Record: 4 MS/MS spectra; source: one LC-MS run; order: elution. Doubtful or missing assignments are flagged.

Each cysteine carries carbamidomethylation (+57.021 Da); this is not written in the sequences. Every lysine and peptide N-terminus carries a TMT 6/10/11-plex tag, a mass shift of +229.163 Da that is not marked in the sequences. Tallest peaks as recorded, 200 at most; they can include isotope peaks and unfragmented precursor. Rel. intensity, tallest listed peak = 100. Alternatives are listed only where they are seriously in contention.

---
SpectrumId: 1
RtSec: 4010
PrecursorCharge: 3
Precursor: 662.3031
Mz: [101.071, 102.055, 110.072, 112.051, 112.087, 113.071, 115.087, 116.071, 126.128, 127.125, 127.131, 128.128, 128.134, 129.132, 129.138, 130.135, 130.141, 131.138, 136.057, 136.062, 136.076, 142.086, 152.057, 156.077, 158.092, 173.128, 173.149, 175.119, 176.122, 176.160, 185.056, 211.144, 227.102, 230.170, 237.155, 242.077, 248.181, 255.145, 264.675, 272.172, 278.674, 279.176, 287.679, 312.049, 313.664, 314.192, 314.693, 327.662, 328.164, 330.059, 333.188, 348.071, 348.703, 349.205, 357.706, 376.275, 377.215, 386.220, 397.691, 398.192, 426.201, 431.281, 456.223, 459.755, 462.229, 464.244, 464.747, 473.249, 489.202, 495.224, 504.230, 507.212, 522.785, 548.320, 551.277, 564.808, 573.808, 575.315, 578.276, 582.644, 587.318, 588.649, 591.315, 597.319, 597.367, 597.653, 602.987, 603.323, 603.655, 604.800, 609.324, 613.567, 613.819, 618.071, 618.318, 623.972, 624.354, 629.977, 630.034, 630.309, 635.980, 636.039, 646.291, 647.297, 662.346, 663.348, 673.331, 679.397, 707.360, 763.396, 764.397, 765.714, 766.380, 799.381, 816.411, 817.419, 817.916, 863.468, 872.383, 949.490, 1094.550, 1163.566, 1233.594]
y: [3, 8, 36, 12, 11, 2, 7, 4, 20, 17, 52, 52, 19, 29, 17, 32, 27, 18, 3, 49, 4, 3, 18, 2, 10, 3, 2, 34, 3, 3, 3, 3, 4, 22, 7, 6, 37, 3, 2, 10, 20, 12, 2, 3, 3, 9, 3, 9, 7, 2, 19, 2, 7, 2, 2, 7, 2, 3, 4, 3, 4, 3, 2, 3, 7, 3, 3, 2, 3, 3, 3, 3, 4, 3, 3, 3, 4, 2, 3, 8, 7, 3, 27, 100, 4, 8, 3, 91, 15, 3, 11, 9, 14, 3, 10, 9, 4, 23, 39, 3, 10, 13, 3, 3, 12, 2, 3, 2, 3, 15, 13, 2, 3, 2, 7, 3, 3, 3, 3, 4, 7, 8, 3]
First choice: SRT[Phospho]AS[Phospho]GSSVTSLEGTR - 65% or SRT[Phospho]ASGS[Phospho]SVTSLEGTR - 20% or S[Phospho]RTAS[Phospho]GSSVTSLEGTR - 5%
The doubt is over which residue is modified.
Ion assignments (first sequence): 102.055 imm. E, 112.087 imm. R-NH3, 126.128 reporter, 127.125 reporter, 127.131 reporter, 128.128 reporter, 128.134 reporter, 129.132 reporter, 129.138 reporter, 130.135 reporter, 130.141 reporter, 131.138 reporter, 158.092 y(1)-NH3, 175.119 y(1), 176.122 y(1) isotope, 230.170 cleaved tag, 237.155 b(2)++, 278.674 b(3)-H3PO4++, 279.176 b(3)-H3PO4++ isotope, 314.192 b(4)-H3PO4++, 314.693 b(4)-H3PO4++ isotope, 327.662 b(3)++, 328.164 b(3)++ isotope, 333.188 y(3), 397.691 b(5)-H3PO4++, 398.192 b(5)-H3PO4++ isotope, 426.201 b(6)-H3PO4++, 462.229 y(4), 575.315 y(5), 763.396 y(7), 764.397 y(7) isotope, 949.490 y(9), 1233.594 y(13)-H3PO4

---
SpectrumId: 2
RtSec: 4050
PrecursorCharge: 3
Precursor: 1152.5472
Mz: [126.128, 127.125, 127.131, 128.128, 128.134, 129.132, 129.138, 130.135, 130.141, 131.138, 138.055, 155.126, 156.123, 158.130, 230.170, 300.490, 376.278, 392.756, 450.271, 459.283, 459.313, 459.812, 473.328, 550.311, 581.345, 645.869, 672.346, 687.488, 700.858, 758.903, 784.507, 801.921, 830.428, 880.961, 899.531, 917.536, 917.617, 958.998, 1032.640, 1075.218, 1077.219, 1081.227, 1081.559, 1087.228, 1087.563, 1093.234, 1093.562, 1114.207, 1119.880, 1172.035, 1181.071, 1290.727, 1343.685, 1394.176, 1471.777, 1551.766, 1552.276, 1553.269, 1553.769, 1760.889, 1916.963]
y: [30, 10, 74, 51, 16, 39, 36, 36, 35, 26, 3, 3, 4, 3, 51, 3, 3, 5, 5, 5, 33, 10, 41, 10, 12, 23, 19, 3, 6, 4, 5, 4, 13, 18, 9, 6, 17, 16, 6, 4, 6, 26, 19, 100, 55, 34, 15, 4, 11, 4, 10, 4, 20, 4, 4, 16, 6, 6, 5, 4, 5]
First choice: QKS[Phospho]DAEEDGVTGS[Phospho]QDEEDSKPK - 95%
Modifications: phosphorylation on S3 and phosphorylation on S13
Molecular formula: C126[13C]16H233N31[15N]4O59P2
Ion assignments: 126.128 reporter, 127.125 reporter, 127.131 reporter, 128.128 reporter, 128.134 reporter, 129.132 reporter, 129.138 reporter, 130.135 reporter, 130.141 reporter, 131.138 reporter, 230.170 cleaved tag, 376.278 y(1), 392.756 b(3)-H3PO4++, 450.271 b(4)-H3PO4++, 459.313 y(4)++, 459.812 y(4)++ isotope, 473.328 y(2), 550.311 b(6)-H3PO4++, 581.345 y(6)++, 645.869 y(7)++, 672.346 b(8)-H3PO4++, 687.488 a(2), 700.858 b(9)-H3PO4++, 758.903 y(9)-NH3++, 784.507 b(3)-H3PO4, 801.921 y(10)-H3PO4++, 830.428 y(11)-H3PO4++, 880.961 y(12)-H3PO4++, 899.531 b(4)-H3PO4, 917.617 y(4), 958.998 y(14)-H3PO4++, 1032.640 y(5), 1119.880 p-H3PO4+++, 1181.071 y(18)-H3PO4++, 1290.727 y(7), 1343.685 b(8)-H3PO4, 1760.889 y(12)-H3PO4

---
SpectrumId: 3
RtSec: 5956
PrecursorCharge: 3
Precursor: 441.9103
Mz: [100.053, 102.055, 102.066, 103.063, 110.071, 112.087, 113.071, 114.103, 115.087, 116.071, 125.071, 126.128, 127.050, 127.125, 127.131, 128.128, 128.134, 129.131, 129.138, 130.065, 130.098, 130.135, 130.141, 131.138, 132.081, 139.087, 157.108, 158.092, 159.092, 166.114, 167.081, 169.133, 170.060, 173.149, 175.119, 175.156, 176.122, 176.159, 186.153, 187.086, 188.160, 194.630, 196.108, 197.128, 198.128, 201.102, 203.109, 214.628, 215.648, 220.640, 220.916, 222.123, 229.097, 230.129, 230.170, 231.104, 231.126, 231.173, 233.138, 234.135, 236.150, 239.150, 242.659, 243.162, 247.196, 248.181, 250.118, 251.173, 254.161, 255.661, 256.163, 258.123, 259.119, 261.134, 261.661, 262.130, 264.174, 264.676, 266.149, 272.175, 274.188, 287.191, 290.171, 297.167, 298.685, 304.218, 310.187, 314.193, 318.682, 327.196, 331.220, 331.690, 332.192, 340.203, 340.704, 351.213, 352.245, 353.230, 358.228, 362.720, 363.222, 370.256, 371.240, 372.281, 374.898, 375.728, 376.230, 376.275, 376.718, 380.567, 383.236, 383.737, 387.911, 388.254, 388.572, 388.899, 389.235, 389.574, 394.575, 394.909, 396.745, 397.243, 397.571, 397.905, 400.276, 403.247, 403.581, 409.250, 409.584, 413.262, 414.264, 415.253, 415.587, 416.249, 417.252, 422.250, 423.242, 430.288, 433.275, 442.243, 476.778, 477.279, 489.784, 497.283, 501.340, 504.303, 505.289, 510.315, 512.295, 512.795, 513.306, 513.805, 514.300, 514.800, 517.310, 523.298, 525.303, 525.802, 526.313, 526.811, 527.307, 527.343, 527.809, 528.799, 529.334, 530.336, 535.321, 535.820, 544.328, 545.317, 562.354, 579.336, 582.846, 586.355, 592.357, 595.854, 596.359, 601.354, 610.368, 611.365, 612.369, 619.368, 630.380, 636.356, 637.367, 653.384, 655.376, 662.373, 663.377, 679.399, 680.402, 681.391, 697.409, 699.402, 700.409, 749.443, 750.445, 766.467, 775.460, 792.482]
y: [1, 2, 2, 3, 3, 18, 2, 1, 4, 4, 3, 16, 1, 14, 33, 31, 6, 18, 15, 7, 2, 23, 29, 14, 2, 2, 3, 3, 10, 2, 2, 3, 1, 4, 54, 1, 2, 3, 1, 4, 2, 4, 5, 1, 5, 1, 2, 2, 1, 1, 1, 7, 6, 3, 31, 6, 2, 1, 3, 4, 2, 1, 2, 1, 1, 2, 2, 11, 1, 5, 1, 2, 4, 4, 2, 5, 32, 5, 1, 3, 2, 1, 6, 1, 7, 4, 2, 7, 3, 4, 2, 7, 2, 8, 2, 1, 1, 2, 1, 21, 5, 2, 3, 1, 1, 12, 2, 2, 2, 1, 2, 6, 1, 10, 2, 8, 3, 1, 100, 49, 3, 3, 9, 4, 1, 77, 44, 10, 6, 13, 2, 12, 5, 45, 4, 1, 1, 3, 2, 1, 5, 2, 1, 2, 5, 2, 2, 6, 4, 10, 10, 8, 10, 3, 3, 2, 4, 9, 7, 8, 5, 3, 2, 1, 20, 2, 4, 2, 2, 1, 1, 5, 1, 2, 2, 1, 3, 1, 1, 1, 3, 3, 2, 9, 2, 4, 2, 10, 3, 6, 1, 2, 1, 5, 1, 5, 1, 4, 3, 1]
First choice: WLTS[Phospho]PVRR - 98%
Modifications: phosphorylation on S4
Molecular formula: C54[13C]4H96N16[15N]O16P
Ion assignments: 112.087 imm. R-NH3, 126.128 reporter, 127.125 reporter, 127.131 reporter, 128.128 reporter, 128.134 reporter, 129.131 reporter, 129.138 reporter, 130.135 reporter, 130.141 reporter, 131.138 reporter, 157.108 y(1)-H2O, 158.092 y(1)-NH3, 159.092 imm. W, 166.114 y(2)++, 175.119 y(1), 176.122 y(1) isotope, 215.648 y(3)++, 230.170 cleaved tag, 231.173 cleaved tag isotope, 255.661 y(4)-NH3++, 256.163 y(4)-NH3++ isotope, 264.174 y(4)++, 264.676 y(4)++ isotope, 298.685 y(5)-H3PO4++, 314.193 y(2)-NH3, 331.220 y(2), 353.230 int. PVR, 388.254 a(1), 409.250 p-H3PO4+++, 409.584 p-H3PO4+++ isotope, 413.262 y(3)-NH3, 414.264 y(3)-NH3 isotope, 416.249 b(1), 417.252 b(1) isotope, 430.288 y(3), 501.340 a(2), 510.315 y(4)-NH3, 526.313 b(7)-H3PO4++, 526.811 b(7)-H3PO4++ isotope, 527.343 y(4), 529.334 b(2), 530.336 b(2) isotope, 596.359 y(5)-H3PO4, 612.369 b(3)-H2O, 630.380 b(3), 697.409 y(6)-H3PO4, 699.402 b(4)-H3PO4, 700.409 b(4)-H3PO4 isotope

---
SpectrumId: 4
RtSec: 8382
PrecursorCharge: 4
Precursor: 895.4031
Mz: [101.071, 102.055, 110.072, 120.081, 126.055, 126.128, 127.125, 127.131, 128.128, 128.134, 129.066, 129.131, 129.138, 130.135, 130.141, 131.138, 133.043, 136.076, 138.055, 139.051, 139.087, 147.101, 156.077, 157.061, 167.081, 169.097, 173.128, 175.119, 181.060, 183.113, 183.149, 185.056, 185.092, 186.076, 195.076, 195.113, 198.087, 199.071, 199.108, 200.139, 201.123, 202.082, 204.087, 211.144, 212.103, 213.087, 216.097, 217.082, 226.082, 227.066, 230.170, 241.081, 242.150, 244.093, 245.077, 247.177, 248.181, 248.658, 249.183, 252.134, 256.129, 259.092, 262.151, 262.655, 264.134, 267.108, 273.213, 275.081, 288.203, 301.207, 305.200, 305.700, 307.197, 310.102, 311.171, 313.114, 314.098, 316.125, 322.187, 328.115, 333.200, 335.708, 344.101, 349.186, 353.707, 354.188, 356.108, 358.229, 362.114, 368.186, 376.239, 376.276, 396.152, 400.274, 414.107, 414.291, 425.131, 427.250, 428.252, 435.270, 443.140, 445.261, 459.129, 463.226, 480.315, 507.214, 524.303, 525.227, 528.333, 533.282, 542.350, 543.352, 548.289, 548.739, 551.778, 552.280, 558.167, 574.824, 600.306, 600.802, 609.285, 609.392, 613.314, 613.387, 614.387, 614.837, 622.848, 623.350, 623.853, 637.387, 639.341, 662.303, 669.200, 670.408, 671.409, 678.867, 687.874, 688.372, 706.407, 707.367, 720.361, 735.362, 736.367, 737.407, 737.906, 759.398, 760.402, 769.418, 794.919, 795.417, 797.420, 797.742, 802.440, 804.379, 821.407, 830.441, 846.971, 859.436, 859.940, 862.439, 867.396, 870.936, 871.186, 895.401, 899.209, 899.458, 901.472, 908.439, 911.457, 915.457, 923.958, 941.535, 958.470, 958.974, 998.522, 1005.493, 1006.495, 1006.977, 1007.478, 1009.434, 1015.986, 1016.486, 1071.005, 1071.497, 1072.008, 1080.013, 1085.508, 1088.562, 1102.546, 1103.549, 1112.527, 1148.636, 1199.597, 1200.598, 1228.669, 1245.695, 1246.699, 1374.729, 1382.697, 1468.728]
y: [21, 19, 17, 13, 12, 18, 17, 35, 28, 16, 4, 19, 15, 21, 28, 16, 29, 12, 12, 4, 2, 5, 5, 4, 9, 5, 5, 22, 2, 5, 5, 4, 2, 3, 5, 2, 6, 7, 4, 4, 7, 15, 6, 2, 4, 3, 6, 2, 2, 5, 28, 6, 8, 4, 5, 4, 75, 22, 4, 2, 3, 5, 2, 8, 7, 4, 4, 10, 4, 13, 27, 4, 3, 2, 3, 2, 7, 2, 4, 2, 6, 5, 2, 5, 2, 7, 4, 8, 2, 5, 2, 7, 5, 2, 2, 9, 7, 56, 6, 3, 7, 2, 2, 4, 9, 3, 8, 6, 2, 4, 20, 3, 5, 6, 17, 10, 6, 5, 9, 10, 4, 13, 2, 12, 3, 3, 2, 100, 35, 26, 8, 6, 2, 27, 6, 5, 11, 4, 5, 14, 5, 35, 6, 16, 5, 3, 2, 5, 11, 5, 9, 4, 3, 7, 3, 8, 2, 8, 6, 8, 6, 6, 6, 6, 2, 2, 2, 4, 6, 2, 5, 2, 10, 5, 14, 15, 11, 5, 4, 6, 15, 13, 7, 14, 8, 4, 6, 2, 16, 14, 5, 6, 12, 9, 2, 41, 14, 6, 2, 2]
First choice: AIQAGCS[Phospho]QEEDSVSLQSLS[Phospho]PPPSTGSLSNSR - 20% or AIQAGCS[Phospho]QEEDS[Phospho]VSLQSLSPPPSTGSLSNSR - 10% or AIQAGCSQEEDSVSLQS[Phospho]LS[Phospho]PPPSTGSLSNSR - 10% or AIQAGCS[Phospho]QEEDSVS[Phospho]LQSLSPPPSTGSLSNSR - 10% or anything else - 50%
The doubt is over which residue is modified.
Ion assignments (first sequence): 101.071 imm. Q, 102.055 imm. E, 126.128 reporter, 127.125 reporter, 127.131 reporter, 128.128 reporter, 128.134 reporter, 129.131 reporter, 129.138 reporter, 130.135 reporter, 130.141 reporter, 131.138 reporter, 133.043 imm. C(cam), 175.119 y(1), 230.170 cleaved tag, 262.151 y(2), 273.213 a(1), 301.207 b(1), 414.291 b(2), 463.226 y(4), 542.350 b(3), 543.352 b(3) isotope, 551.778 y(11)++, 552.280 y(11)++ isotope, 600.306 y(12)++, 600.802 y(12)++ isotope, 613.387 b(4), 614.387 b(4) isotope, 670.408 b(5), 671.409 b(5) isotope, 720.361 y(7), 802.440 a(6), 804.379 y(8)-NH3, 821.407 y(8), 830.441 b(6), 895.401 p++++, 899.458 b(7)-H3PO4, 908.439 y(9), 1005.493 y(10), 1006.495 y(10) isotope, 1102.546 y(11), 1103.549 y(11) isotope, 1199.597 y(12), 1200.598 y(12) isotope, 1468.728 y(15)-H3PO4

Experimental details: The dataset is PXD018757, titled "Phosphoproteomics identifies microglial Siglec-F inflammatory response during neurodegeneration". The sample originates from Mus musculus. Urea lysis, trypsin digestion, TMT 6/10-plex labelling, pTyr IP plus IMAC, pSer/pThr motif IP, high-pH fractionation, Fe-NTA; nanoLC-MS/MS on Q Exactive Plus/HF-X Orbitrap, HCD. Sample conditions: method: TMT labelled, phosphopeptide enrichment, LC-MS/MS. Enzyme used for proteolysis: trypsin. Ions fragmented via HCD.